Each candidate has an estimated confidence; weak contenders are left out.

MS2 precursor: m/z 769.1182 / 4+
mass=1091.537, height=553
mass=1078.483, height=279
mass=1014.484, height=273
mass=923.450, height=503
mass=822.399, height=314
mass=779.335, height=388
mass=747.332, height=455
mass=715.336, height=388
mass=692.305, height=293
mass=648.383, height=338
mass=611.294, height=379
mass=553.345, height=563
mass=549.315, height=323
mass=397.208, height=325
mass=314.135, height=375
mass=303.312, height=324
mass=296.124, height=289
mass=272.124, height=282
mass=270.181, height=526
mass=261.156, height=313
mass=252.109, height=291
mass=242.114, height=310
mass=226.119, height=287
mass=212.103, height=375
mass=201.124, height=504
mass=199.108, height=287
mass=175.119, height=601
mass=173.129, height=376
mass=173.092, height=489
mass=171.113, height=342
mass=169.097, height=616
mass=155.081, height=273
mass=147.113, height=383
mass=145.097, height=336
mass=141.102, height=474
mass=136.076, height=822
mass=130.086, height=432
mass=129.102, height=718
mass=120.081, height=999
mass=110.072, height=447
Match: TASIDSNQEPYAHAAPESIPATFEDAVNK
Assignment confidence: low, 60%
Neutral mass: 3072.444 Da
Assigned peaks:
mass=1091.537, height=553 "y(10)+"
mass=1078.483, height=279 "n/a"
mass=1014.484, height=273 "n/a"
mass=923.450, height=503 "y(8)+"
mass=822.399, height=314 "y(7)+"
mass=779.335, height=388 "n/a"
mass=747.332, height=455 "n/a"
mass=715.336, height=388 "n/a"
mass=692.305, height=293 "n/a"
mass=648.383, height=338 "n/a"
mass=611.294, height=379 "int PYAHAA"
mass=553.345, height=563 "n/a"
mass=549.315, height=323 "n/a"
mass=397.208, height=325 "n/a"
mass=314.135, height=375 "int PES"
mass=303.312, height=324 "n/a"
mass=296.124, height=289 "int PES-H2O"
mass=272.124, height=282 "n/a"
mass=270.181, height=526 "n/a"
mass=261.156, height=313 "y(2)+"
mass=252.109, height=291 "n/a"
mass=242.114, height=310 "b(3)-H2O+"
mass=226.119, height=287 "n/a"
mass=212.103, height=375 "n/a"
mass=201.124, height=504 "n/a"
mass=199.108, height=287 "n/a"
mass=175.119, height=601 "n/a"
mass=173.129, height=376 "n/a"
mass=173.092, height=489 "b(2)+"
mass=171.113, height=342 "n/a"
mass=169.097, height=616 "n/a"
mass=155.081, height=273 "b(2)-H2O+"
mass=147.113, height=383 "y(1)+"
mass=145.097, height=336 "a(2)+"
mass=141.102, height=474 "n/a"
mass=136.076, height=822 "imm(Y)"
mass=130.086, height=432 "y(1)-NH3+"
mass=129.102, height=718 "y(1)-H2O+"
mass=120.081, height=999 "imm(F)"
mass=110.072, height=447 "imm(H)"

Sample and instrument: Sample origin: Mus musculus. Recorded for this sample: strain: C57BL/6J; material: isolated lung alveolar type 2 cells; genotype: wild type (WT/CreERT). The peptides result from digestion with trypsin. The spectra come from Q Exactive HF, and fragmentation was by HCD.